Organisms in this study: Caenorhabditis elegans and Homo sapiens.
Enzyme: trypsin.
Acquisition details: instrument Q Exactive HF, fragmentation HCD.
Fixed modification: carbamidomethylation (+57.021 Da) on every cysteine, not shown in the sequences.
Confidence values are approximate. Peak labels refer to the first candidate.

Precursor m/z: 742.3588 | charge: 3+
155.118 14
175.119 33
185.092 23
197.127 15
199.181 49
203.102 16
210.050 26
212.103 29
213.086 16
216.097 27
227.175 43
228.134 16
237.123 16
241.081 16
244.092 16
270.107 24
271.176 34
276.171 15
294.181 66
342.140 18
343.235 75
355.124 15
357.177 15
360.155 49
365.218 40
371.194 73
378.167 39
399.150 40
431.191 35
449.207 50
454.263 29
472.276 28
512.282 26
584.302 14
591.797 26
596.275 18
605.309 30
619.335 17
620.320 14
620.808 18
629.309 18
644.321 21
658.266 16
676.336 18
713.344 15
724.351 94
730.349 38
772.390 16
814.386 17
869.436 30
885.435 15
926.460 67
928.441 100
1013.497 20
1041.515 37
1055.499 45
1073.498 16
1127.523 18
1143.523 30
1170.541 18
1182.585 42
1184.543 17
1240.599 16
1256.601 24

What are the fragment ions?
{"y3 +PVK": 343.235, "y4 +E": 472.276, "y6 +GD": 644.321, "y7++ +P": 371.194, "y9 +GA": 869.436, "y10 +G": 926.460, "y11 +E": 1055.499, "y12 +E": 1184.543, "b3 +KAA": 271.176, "b6 +PTD": 584.302, "b7 +E": 713.344, "b7++": 357.177, "b8 +T": 814.386, "b9 +N": 928.441, "b10 +I": 1041.515, "b11 +E": 1170.541, "y4-H2O": 454.263, "y7-NH3": 724.351, "int EGG": 244.092, "int PGD": 270.107, "int PGDE": 399.150, "int PTDETN": 658.266}

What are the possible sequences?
{"KAAPTDETNIEEGGAPGDEPVK": "99%"}

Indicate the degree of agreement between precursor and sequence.
With a calculated m/z of 742.3571, the error comes to +2.3 ppm.

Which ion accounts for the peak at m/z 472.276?
Ion y4 is the peak at m/z 472.276: the last 4 residues (EPVK), charge 1+.